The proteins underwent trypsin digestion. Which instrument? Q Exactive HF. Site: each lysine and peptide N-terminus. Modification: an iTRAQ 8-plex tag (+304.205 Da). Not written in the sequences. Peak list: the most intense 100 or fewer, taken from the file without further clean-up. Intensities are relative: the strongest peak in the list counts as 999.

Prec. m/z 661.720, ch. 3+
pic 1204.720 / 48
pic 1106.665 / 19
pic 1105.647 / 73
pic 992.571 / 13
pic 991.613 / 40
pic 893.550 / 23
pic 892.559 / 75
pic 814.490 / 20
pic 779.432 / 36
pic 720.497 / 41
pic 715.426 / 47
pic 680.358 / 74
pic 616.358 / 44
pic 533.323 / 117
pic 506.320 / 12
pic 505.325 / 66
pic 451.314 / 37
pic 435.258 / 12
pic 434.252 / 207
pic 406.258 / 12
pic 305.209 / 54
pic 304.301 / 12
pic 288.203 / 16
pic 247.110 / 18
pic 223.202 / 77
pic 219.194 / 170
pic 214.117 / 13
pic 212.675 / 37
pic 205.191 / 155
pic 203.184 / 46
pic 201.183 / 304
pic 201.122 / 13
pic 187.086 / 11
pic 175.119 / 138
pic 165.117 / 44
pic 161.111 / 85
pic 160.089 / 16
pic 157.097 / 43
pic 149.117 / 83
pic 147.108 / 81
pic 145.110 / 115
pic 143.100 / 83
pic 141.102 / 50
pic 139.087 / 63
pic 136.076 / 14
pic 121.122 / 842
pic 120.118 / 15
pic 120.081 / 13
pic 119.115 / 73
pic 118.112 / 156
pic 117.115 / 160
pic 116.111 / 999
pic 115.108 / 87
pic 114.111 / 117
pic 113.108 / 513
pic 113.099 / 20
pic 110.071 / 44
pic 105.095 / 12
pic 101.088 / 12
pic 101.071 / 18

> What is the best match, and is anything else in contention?
1. EVM[Oxidation]VVNVGDKLR [confident]

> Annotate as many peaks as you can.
[(175.119, "y1"), (288.203, "y2"), (720.497, "y3"), (892.559, "y5"), (991.613, "y6"), (1105.647, "y7"), (1204.720, "y8"), (434.252, "b1"), (533.323, "b2"), (680.358, "b3"), (779.432, "b4"), (616.358, "b3-CH4SO"), (715.426, "b4-CH4SO"), (406.258, "a1"), (505.325, "a2"), (113.108, "reporter ion"), (114.111, "reporter ion"), (115.108, "reporter ion"), (116.111, "reporter ion"), (117.115, "reporter ion"), (118.112, "reporter ion"), (119.115, "reporter ion"), (120.118, "reporter ion"), (121.122, "reporter ion"), (435.258, "b1 isotope")]